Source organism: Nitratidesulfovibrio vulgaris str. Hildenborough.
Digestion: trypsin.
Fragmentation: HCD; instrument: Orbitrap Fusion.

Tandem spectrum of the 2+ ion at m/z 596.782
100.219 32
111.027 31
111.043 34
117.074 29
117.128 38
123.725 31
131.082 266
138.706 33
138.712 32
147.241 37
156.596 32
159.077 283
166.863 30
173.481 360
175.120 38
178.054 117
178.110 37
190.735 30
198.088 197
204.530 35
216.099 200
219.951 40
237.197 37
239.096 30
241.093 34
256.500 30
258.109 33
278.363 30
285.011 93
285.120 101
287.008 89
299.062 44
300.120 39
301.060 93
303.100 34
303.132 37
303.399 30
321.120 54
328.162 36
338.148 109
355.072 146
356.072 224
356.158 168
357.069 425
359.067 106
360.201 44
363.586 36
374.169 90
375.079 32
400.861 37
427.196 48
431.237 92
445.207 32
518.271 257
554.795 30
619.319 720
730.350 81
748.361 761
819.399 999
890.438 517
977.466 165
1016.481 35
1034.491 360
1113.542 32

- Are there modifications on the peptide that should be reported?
  No, there is none to report.

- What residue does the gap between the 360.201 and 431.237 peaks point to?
  The two peaks differ by 71.036; this matches alanine (A), residue mass 71.037.

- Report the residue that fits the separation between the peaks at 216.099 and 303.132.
  The two peaks differ by 87.033; this matches serine (S), residue mass 87.032.

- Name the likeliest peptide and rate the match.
  SAGSAAETSANAR (almost certain)

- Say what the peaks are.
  {"a2": 131.082, "b2": 159.077, "y1": 175.120, "b3-H2O": 198.088, "b3": 216.099, "b4-H2O": 285.120, "b4": 303.132, "b5-H2O": 356.158, "y3": 360.201, "b5": 374.169, "b6-H2O": 427.196, "y4": 431.237, "b6": 445.207, "y5": 518.271, "y6": 619.319, "y7-H2O": 730.350, "y7": 748.361, "y8": 819.399, "y9": 890.438, "y10": 977.466, "y11-H2O": 1016.481, "y11": 1034.491}

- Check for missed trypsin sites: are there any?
  It has none.